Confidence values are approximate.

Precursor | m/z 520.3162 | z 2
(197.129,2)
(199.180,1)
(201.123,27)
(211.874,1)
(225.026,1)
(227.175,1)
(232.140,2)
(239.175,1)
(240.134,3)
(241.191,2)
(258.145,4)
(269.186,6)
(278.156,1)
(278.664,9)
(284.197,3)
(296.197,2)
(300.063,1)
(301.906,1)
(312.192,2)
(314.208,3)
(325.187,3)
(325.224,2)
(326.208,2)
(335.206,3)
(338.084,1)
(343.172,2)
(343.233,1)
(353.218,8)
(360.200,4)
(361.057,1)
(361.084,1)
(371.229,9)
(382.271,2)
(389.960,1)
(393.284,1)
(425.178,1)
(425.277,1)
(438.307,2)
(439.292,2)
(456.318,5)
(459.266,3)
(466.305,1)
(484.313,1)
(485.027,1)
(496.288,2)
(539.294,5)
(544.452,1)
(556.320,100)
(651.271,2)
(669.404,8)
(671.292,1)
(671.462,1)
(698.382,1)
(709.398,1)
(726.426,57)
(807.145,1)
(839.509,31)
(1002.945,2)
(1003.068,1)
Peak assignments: 232.140 y2 +GR | 360.200 y3 +Q | 459.266 y4 +V | 556.320 y5 +P | 278.664 y5²⁺ | 669.404 y6 +L | 335.206 y6²⁺ | 726.426 y7 +G | 839.509 y8 +L | 201.123 b2 +SL | 314.208 b3 +L | 371.229 b4 +G | 484.313 b5 +L | 343.172 y3-NH3 | 539.294 y5-NH3 | 709.398 y7-NH3 | 296.197 b3-H2O | 353.218 b4-H2O | 466.305 b5-H2O | 343.233 a4 | 456.318 a5 | 197.129 int. PV | 199.180 int. LL-CO | 227.175 int. LL | 284.197 int. LLG | 325.187 int. PVQ
Proposed peptide: SLLGLPVQGR [99%]
Mods: none | Theoretical neutral mass: 1038.6186 Da | Mass error: -0.7 ppm | Explained intensity: 84% | Bonds covered: 7 of 9 | Organism: Chlorobaculum tepidum | Neutral mass: 1038.618 Da | Residues whose order the peaks leave open: S1-L2, G9-R10

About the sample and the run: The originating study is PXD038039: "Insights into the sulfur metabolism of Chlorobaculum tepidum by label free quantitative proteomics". The biological source of the sample is Chlorobaculum tepidum TLS. Sample details: material: whole cell lysate; time: 40 hours post incubation. Proteolytic enzyme: trypsin. The method of fragmentation was HCD.